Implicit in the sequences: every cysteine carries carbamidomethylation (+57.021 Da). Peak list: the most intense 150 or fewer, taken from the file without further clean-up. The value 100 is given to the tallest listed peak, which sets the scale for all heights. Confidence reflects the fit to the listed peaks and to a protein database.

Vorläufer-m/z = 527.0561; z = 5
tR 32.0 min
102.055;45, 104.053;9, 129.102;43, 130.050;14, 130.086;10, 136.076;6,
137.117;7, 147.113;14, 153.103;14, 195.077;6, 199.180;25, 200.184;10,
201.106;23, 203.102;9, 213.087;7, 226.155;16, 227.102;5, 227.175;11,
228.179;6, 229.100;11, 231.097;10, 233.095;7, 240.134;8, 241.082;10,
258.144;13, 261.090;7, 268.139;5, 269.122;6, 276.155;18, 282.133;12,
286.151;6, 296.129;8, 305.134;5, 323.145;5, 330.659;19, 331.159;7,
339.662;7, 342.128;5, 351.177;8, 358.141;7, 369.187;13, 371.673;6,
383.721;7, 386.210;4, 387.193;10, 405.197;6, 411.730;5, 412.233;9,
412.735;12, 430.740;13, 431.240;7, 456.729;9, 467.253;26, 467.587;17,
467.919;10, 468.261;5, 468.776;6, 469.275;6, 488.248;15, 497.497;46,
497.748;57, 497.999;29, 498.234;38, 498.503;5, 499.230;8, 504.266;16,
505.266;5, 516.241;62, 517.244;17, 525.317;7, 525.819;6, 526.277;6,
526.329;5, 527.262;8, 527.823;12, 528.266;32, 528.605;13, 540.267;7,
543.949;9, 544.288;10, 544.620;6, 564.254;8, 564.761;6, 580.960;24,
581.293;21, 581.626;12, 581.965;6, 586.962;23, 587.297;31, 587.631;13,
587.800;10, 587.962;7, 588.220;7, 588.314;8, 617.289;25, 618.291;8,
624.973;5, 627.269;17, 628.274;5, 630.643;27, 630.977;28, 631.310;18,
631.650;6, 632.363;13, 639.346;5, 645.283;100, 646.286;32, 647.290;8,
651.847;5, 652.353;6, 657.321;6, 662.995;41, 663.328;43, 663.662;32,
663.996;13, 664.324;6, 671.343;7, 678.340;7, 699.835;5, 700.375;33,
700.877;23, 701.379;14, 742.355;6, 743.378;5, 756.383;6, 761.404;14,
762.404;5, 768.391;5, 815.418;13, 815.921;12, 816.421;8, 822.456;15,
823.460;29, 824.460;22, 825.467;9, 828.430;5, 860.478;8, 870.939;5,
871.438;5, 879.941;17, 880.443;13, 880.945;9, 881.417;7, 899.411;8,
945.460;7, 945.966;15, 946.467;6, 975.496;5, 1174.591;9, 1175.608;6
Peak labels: 147.113 is y1 | 276.155 is y2 | 405.197 is y3 | 203.102 is y3++ | 504.266 is y4 | 632.363 is y5 | 761.404 is y6 | 860.478 is y7 | 430.740 is y7++ | 975.496 is y8 | 488.248 is y8++ | 1174.591 is y11 | 651.847 is y12++ | 700.375 is y13++ | 467.253 is y13+++ | 815.418 is y15++ | 543.949 is y15+++ | 879.941 is y16++ | 586.962 is y16+++ | 945.460 is y17++ | 630.643 is y17+++ | 662.995 is y18+++ | 286.151 is b2 | 516.241 is b4 | 645.283 is b5 | 323.145 is b5++ | 371.673 is b6++ | 129.102 is y1-H2O | 130.086 is y1-NH3 | 258.144 is y2-H2O | 756.383 is y14-NH3++ | 870.939 is y16-H2O++ | 268.139 is b2-H2O | 269.122 is b2-NH3 | 369.187 is b3-H2O | 498.234 is b4-H2O | 627.269 is b5-H2O | 102.055 is a1 | 617.289 is a5 | 201.106 is int(PM-CO) | 213.087 is int(TE-H2O) | 226.155 is int(PK) | 227.102 is int(EP) | 229.100 is int(PM) | 231.097 is int(TE) | 233.095 is int(ME-CO) | 261.090 is int(ME) | 358.141 is int(EPM) | 104.053 is Imm-M | 431.240 is y7++ 13C | 467.587 is y13+++ 13C | 467.919 is y13+++ 13C2 | 505.266 is y4 13C | 517.244 is b4 13C | 544.288 is y15+++ 13C | 544.620 is y15+++ 13C2 | 587.297 is y16+++ 13C | 587.631 is y16+++ 13C2 | 587.962 is y16+++ 13C3 | 618.291 is a5 13C | 628.274 is b5-H2O 13C | 630.977 is y17+++ 13C | 631.310 is y17+++ 13C2 | 631.650 is y17+++ 13C3 | 646.286 is b5 13C | 647.290 is b5 13C2 | 652.353 is y12++ 13C | 663.328 is y18+++ 13C | 663.662 is y18+++ 13C2 | 663.996 is y18+++ 13C3 | 700.877 is y13++ 13C | 701.379 is y13++ 13C2 | 762.404 is y6 13C | 815.921 is y15++ 13C | 816.421 is y15++ 13C2 | 871.438 is y16-H2O++ 13C | 880.443 is y16++ 13C | 880.945 is y16++ 13C2 | 945.966 is y17++ 13C | 946.467 is y17++ 13C2
Best match: ERTEEPMETEPKGAADVEKVEEK
Confidence: 99%
Alternatives: none close
Elemental formula: C109H179N29O44S
Calculated monoisotopic mass: 2630.2381 Da
Protein's organism: Homo sapiens

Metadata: Sample from Homo sapiens. The sample: extract: whole proteome; method: triplex SILAC (light/medium/heavy), basic reversed-phase fractionation, Q Exactive; silac mix: light lenalidomide 1 uM, medium lenalidomide 10 uM, heavy DMSO; fraction: 04. Proteolytic enzyme: trypsin. Peptides were fragmented with HCD.